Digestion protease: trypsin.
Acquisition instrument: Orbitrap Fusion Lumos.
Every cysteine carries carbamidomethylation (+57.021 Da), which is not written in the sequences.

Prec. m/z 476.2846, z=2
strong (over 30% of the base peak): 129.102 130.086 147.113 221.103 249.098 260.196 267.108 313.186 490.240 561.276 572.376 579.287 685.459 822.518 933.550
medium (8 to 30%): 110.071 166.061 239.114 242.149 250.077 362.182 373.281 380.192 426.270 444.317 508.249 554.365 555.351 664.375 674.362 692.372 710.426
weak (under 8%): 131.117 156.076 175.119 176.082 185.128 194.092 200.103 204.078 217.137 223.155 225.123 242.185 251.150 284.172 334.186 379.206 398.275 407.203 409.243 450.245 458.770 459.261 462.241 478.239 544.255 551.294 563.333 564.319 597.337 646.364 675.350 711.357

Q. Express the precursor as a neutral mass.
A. 950.555 Da, i.e. (m/z − 1.00728) × 2.

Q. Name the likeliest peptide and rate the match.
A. EHIQALLK [firm, 99%]

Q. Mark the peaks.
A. y1+ +K 147.113, y2+ +L 260.196, y3+ +L 373.281, y4+ +A 444.317, y5+ +Q 572.376, y6+ +I 685.459, y7+ +H 822.518, b2+ +EH 267.108, b3+ +I 380.192, b4+ +Q 508.249, b5+ +A 579.287, b6+ +L 692.372, y1-H2O+ 129.102, y1-NH3+ 130.086, y2-H2O+ 242.185, y5-NH3+ 555.351, b2-H2O+ 249.098, b3-H2O+ 362.182, b4-H2O+ 490.240, b5-H2O+ 561.276, b6-H2O+ 674.362, b6-NH3+ 675.350, a2+ 239.114, a5+ 551.294, a6+ 664.375, AL internal 185.128, QA internal 200.103, HI-CO internal 223.155, IQ internal 242.149, HI internal 251.150, IQA internal 313.186, HIQ internal 379.206, IQAL internal 426.270, HIQA internal 450.245, imm. H 110.071

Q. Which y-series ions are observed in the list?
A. y1, y2, y3, y4, y5, y6 and y7.

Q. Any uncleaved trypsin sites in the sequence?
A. None present.